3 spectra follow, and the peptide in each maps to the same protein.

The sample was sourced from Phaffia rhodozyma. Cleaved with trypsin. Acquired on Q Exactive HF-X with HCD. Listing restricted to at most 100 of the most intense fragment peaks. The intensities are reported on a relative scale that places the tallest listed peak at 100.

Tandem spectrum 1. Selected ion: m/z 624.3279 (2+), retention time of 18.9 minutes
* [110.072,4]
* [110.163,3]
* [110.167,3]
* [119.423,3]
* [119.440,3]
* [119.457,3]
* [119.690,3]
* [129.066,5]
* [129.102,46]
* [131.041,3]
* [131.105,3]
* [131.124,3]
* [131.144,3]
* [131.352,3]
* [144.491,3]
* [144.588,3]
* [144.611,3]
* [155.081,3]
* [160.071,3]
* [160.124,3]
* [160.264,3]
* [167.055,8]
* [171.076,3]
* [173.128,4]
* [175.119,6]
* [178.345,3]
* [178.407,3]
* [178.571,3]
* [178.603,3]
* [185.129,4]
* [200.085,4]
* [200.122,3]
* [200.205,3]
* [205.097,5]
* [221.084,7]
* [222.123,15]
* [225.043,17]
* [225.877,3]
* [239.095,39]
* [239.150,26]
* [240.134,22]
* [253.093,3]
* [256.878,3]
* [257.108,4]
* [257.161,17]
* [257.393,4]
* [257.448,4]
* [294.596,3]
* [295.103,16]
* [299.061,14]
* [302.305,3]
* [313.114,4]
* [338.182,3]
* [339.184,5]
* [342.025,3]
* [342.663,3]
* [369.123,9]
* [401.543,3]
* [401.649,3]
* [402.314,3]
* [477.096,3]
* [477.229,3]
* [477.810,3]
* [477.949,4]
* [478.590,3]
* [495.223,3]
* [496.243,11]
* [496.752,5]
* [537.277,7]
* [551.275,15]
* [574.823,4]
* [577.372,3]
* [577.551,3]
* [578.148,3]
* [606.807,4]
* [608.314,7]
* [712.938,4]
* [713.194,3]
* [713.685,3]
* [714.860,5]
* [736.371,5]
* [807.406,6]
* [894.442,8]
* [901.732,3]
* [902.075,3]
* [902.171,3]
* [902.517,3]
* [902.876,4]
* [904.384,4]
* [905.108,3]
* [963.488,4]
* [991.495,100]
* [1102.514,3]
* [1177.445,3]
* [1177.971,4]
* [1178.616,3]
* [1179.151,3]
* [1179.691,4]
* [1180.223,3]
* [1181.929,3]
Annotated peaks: [(175.12, "y1"), (537.28, "y5"), (608.31, "y6"), (736.37, "y7"), (807.41, "y8"), (894.44, "y9"), (991.50, "y10"), (257.16, "b2"), (551.28, "y11-H2O^2"), (239.15, "b2-H2O"), (240.13, "b2-NH3")]
Best hit: KQPSAQASFAGR [99%]

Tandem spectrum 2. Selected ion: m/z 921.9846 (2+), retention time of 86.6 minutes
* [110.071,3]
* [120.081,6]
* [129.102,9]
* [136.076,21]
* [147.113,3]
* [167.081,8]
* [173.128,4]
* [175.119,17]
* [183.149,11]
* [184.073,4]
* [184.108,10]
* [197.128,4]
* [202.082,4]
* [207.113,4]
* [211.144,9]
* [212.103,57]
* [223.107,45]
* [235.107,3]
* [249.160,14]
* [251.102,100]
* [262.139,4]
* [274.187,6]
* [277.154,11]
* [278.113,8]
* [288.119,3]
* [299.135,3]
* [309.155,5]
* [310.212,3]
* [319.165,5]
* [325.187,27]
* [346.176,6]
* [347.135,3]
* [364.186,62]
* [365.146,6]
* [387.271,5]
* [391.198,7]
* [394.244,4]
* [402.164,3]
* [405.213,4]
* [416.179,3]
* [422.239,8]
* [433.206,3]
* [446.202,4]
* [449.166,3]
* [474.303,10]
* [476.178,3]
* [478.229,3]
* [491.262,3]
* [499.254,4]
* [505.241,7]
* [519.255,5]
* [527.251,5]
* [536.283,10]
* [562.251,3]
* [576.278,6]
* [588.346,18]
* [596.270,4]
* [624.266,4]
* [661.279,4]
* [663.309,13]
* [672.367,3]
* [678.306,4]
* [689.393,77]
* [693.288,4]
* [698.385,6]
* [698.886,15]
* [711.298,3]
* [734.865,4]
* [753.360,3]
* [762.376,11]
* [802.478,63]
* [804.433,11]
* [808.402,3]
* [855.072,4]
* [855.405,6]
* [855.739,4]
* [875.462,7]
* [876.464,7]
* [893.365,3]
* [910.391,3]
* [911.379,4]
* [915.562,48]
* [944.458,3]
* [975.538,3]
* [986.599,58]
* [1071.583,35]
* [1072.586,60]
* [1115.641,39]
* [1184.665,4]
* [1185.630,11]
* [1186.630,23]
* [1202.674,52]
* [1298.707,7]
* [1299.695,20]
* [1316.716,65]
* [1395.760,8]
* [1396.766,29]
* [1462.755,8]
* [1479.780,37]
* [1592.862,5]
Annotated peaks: [(175.12, "y1"), (274.19, "y2"), (387.27, "y3"), (474.30, "y4"), (588.35, "y5"), (689.39, "y6"), (802.48, "y7"), (915.56, "y8"), (986.60, "y9"), (1115.64, "y10"), (1202.67, "y11"), (1316.72, "y12"), (1479.78, "y13"), (1592.86, "y14"), (251.10, "b2"), (364.19, "b3"), (527.25, "b4"), (672.37, "y6-NH3"), (1184.67, "y11-H2O"), (1298.71, "y12-H2O"), (1299.70, "y12-NH3"), (1462.76, "y13-NH3"), (346.18, "b3-H2O"), (624.27, "b5-NH3"), (711.30, "b6-NH3"), (910.39, "b8-H2O"), (911.38, "b8-NH3"), (223.11, "a2"), (499.25, "a4"), (184.07, "internal-NS-H2O"), (202.08, "internal-NS"), (249.16, "internal-YL-CO"), (277.15, "internal-YL"), (278.11, "internal-YN"), (288.12, "internal-SEA"), (347.14, "internal-YNS-H2O"), (365.15, "internal-YNS"), (391.20, "internal-LYN"), (402.16, "internal-NSEA"), (478.23, "internal-LYNS"), (136.08, "Y immonium")]
Best hit: SYLYNSEALITNSLVR [99%]

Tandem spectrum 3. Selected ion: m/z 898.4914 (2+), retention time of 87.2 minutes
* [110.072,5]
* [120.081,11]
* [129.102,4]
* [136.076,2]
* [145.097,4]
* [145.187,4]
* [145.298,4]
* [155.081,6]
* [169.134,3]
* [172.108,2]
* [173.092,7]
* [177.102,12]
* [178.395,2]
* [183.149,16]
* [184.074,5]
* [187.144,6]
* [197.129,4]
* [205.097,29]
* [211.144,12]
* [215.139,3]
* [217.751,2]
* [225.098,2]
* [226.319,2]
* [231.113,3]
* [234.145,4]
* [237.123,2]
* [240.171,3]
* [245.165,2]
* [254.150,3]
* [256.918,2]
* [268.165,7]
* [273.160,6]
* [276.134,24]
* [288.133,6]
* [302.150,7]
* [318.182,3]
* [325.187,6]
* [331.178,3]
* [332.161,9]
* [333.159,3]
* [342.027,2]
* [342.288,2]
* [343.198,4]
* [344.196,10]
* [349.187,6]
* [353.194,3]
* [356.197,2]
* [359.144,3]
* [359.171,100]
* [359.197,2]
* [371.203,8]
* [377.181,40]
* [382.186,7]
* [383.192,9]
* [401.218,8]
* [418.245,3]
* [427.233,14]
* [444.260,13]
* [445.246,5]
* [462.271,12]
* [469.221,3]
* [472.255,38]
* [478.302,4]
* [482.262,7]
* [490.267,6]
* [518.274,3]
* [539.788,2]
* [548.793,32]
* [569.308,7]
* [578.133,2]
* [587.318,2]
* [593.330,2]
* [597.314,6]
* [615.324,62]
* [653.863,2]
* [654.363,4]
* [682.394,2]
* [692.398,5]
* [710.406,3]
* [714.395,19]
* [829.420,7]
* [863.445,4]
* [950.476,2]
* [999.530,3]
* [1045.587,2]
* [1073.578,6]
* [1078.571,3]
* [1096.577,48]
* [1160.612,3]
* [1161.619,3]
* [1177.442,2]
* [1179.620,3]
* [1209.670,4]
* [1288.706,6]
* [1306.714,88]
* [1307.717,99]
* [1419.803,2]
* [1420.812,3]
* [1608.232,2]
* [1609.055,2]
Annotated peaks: [(234.15, "y2"), (371.20, "y3"), (518.27, "y4"), (615.32, "y5"), (714.40, "y6"), (829.42, "y7"), (999.53, "y9"), (1096.58, "y10"), (548.79, "y10^2"), (1209.67, "y11"), (1306.71, "y12"), (653.86, "y12^2"), (1419.80, "y13"), (710.41, "y13^2"), (205.10, "b2"), (276.13, "b3"), (377.18, "b4"), (490.27, "b5"), (587.32, "b6"), (129.10, "y1-H2O"), (353.19, "y3-H2O"), (597.31, "y5-H2O"), (1078.57, "y10-H2O"), (539.79, "y10-H2O^2"), (1288.71, "y12-H2O"), (359.17, "b4-H2O"), (472.26, "b5-H2O"), (569.31, "b6-H2O"), (682.39, "b7-H2O"), (177.10, "a2"), (349.19, "a4"), (462.27, "a5"), (145.10, "internal-AT-CO"), (155.08, "internal-PG"), (169.13, "internal-VP-CO"), (173.09, "internal-AT"), (183.15, "internal-IP-CO"), (187.14, "internal-TI-CO"), (197.13, "internal-VP"), (211.14, "internal-IP"), (215.14, "internal-TI"), (225.10, "internal-HS"), (268.17, "internal-LPG"), (344.20, "internal-VPF"), (382.19, "internal-PFH"), (383.19, "internal-PGID"), (469.22, "internal-PFHS"), (478.30, "internal-PLPGI"), (482.26, "internal-PGIDV"), (593.33, "internal-PLPGID"), (110.07, "H immonium"), (120.08, "F immonium"), (1307.72, "y12 13C"), (1420.81, "y13 13C")]
Best hit: GFATIPLPGIDVPFHSK [99%]

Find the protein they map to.
Fatty acid synthase subunit alpha (A0A0F7SEZ3).